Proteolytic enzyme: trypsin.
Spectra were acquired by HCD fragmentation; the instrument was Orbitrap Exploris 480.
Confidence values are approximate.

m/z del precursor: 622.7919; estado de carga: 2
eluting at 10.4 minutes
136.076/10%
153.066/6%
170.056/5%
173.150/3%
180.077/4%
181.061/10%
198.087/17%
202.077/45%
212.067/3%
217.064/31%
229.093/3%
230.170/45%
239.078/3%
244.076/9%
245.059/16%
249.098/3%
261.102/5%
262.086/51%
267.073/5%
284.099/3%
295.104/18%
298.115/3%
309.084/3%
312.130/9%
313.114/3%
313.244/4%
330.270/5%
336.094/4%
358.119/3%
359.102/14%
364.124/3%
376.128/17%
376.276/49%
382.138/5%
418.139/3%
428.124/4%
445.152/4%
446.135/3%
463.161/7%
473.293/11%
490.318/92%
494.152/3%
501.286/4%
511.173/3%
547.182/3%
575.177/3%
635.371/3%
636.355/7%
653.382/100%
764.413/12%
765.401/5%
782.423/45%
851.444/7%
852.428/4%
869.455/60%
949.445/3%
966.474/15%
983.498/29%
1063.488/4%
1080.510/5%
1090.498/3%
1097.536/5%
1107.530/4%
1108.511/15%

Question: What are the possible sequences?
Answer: M[Oxidation]NNSEYNK[TMT6plex]
How sure: confident
Next best: nothing close

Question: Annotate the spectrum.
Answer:
376.28: y1
490.32: y2
653.38: y3
782.42: y4
869.46: y5
983.50: y6
1097.54: y7
262.09: b2
376.13: b3
463.16: b4
473.29: y2-NH3
635.37: y3-H2O
636.36: y3-NH3
764.41: y4-H2O
765.40: y4-NH3
851.44: y5-H2O
852.43: y5-NH3
966.47: y6-NH3
1080.51: y7-NH3
198.09: b2-CH4SO
244.08: b2-H2O
245.06: b2-NH3
312.13: b3-CH4SO
358.12: b3-H2O
359.10: b3-NH3
445.15: b4-H2O
446.14: b4-NH3
575.18: b5-NH3
229.09: internal NN
136.08: Y immonium
230.17: intact tag

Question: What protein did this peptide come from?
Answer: YtxH domain-containing protein (EU348_21415, A0A411DTF5, Chryseobacterium indologenes), residues 1 to 8; the same sequence is also encoded elsewhere (other genes: 3).